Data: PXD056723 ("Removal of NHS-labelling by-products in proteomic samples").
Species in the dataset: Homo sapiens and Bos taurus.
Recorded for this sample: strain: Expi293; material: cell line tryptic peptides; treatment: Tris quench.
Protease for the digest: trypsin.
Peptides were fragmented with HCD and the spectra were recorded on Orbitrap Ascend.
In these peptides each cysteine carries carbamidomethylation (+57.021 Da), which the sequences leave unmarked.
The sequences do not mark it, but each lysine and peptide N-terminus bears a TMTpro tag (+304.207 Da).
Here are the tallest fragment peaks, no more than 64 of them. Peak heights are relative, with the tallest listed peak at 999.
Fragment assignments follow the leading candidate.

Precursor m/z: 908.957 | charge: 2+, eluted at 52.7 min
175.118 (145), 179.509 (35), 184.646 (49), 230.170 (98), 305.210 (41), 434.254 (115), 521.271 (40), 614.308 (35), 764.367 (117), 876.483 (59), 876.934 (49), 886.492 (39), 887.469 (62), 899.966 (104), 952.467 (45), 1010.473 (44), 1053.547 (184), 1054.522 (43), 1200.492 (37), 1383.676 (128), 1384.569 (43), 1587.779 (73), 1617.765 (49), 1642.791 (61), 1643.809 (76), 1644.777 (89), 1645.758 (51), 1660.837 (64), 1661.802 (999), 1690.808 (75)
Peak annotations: 175.118 is y1 +R; 1053.547 is y9; 1383.676 is y12 +SQD; 434.254 is b1 +E; 764.367 is b4 +SQD; 1642.791 is b12; 899.966 is precursor-H2O^2; 305.210 is intact tag
Ranked matches:
1) ESQDTSFTTLVER (0.90)
Modifications: only the fixed ones
Formula: C71[13C]7H126N18[15N]2O29
Calculated mass: 1815.9175 Da
Explained intensity: 29%
Cleavages seen: 3 of 12
Measured neutral mass: 1815.899 Da
Stretches of unproven order: S2-D4, T5-E12